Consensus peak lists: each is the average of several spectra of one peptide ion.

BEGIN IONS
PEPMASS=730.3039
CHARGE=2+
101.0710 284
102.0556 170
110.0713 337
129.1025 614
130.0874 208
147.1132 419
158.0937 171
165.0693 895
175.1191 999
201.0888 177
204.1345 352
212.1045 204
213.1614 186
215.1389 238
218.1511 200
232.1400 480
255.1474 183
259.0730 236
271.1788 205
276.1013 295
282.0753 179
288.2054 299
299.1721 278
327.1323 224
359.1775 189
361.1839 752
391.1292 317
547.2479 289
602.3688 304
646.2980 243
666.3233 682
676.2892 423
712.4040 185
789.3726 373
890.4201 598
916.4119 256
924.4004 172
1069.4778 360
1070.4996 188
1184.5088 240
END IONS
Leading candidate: M[Oxidation]QDY[Oxidation]TLEADEGR (0.99)
Modified residues: oxidation on M1 and oxidation on Y4
Chemical formula: C58H90N16O26S
Theoretical neutral mass: 1458.5933 Da
Share of listed intensity explained: 51%
Bonds covered: 9 of 11
Matched peaks: 175.12 y1; 232.14 y2; 361.18 y3; 547.25 y5; 676.29 y6; 789.37 y7; 890.42 y8; 1069.48 y9; 1184.51 y10; 276.10 b2; 391.13 b3; 158.09 y1-NH3; 212.10 b2-CH4SO; 259.07 b2-NH3; 327.13 b3-CH4SO; 201.09 internal EA; 215.14 internal TL; 101.07 immonium Q; 102.06 immonium E

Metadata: The sample derives from Escherichia coli. Tandem mass spectra were obtained by HCD.